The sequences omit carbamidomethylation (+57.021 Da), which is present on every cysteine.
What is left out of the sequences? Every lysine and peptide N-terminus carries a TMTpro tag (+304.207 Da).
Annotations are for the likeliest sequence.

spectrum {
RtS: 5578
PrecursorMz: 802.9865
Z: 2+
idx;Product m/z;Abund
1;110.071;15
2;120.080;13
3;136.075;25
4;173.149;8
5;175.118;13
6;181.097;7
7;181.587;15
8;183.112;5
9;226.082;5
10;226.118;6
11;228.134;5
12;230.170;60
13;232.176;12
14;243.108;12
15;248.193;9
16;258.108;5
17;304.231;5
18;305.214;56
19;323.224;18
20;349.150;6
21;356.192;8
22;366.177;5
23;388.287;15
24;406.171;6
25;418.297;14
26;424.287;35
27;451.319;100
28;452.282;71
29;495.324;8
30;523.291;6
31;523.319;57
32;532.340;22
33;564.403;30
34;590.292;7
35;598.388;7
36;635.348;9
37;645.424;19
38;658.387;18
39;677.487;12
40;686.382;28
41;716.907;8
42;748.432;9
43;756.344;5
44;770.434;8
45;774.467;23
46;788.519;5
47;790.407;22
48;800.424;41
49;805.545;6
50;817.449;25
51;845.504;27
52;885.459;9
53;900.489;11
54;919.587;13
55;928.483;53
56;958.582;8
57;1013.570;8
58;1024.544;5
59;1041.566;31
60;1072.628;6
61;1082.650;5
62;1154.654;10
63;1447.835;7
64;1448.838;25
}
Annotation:
mz,ion
120.08,imm. F
136.08,imm. Y
243.11,internal-NQ
305.21,cleaved tag
349.15,internal-AYN
356.19,internal-NQL
406.17,internal-YNQ
424.29,a1
451.32,y1
452.28,b1
495.32,a2
523.32,b2
564.40,y2
658.39,a3
677.49,y3
686.38,b3
788.52,y4-NH3
800.42,b4
805.55,y4
900.49,a5
919.59,y5
928.48,b5
1013.57,a6
1024.54,b6-NH3
1041.57,b6
1082.65,y6
1154.65,b7
Suggested sequence: FAYNQLIK - 99%
Precursor error: +0.1 ppm | Explained intensity: 59% | Protein: Collagen alpha-2(VI) chain (Col6a2, Q02788) | Location: 724-731 | Organism: Mus musculus | Order not shown by the fragments: none

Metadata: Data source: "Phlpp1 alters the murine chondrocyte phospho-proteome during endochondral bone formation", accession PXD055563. organism=Mus musculus. Digestion enzyme: trypsin. The data come from Orbitrap Fusion Lumos.